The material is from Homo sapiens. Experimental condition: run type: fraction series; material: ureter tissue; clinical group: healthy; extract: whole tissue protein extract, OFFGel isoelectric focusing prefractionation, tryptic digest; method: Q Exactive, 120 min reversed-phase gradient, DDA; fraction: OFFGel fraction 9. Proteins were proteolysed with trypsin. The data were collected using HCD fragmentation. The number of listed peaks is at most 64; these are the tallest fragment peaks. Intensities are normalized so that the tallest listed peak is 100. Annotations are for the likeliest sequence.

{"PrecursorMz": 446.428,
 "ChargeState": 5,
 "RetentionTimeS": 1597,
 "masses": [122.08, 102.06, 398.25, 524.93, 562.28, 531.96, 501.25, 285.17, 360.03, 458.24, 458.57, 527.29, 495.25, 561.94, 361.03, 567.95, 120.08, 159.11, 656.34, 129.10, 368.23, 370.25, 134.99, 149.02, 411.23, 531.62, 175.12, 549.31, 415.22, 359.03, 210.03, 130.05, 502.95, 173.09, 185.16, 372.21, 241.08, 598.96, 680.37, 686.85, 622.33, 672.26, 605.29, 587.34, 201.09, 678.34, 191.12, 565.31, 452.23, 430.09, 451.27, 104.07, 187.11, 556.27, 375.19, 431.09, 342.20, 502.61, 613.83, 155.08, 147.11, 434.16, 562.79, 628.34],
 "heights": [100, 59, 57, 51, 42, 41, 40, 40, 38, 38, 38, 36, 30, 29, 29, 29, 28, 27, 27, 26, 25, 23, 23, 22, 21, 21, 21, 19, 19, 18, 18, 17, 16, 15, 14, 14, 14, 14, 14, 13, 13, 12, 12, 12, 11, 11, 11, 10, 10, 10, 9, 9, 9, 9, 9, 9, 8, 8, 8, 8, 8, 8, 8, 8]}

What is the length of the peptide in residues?
Residues: 18.

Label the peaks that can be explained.
175.12 y_1 +R; 622.33 y_10++; 415.22 y_10+++; 686.85 y_11++ +E; 458.24 y_11+++; 501.25 y_12+++ +E; 524.93 y_13+++ +A; 567.95 y_14+++ +E; 285.17 b_2 +RQ; 398.25 b_3 +L; 527.29 b_4 +E; 656.34 b_5 +E; 549.31 y_9-NH3++; 613.83 y_10-NH3++; 678.34 y_11-NH3++; 191.12 b_3-NH3++; 370.25 a_3; 628.34 a_5; 102.06 imm E; 458.57 y_11+++ M+1

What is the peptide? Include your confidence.
1. RQLEEAEEESQRINANRR: 99%

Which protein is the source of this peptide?
Myosin-11 (MYH11, P35749), residues 1884 to 1901.

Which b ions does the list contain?
b2, b3, b4 and b5.

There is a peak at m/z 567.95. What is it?
That's y_14+++ at m/z 567.95, in other words the last 14 residues (EAEEESQRINANRR), charge 3+.